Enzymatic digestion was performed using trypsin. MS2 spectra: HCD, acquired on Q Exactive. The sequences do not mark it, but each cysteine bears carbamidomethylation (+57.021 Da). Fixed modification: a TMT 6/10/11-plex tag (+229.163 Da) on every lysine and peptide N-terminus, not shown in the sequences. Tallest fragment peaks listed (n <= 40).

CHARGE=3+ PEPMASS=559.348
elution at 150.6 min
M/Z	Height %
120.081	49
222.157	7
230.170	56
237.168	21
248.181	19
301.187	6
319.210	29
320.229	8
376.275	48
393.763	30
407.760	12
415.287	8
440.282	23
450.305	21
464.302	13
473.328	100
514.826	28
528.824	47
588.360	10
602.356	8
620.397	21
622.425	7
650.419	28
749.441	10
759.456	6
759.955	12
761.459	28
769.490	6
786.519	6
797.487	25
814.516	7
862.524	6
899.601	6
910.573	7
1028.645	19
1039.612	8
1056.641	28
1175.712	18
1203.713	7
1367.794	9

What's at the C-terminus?
The residue is lysine (K).

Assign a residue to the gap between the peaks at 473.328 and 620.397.
Difference 147.069, in line with phenylalanine (F) (residue mass 147.068).

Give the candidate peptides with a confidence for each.
* ARPLFLEFPK, probability 0.99

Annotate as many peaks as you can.
120.081 Imm-F, 230.170 cleaved tag, 237.168 y2²⁺, 376.275 y1, 407.760 b5²⁺, 440.282 b2-NH3, 464.302 b6²⁺, 473.328 y2, 528.824 b7²⁺, 602.356 b8²⁺, 620.397 y3, 650.419 b4-NH3, 749.441 y4, 786.519 a5, 797.487 b5-NH3, 814.516 b5, 862.524 y5, 910.573 b6-NH3, 1028.645 a7, 1039.612 b7-NH3, 1056.641 b7, 1175.712 a8, 1203.713 b8

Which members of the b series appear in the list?
b5, b6, b7 and b8.

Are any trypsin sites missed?
Zero.

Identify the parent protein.
Lysosomal alpha-glucosidase (GAA, P10253), residues 724 to 733.

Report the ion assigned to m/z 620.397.
The ion observed at m/z 620.397 is y3. It represents the last 3 residues (FPK), charge 1+.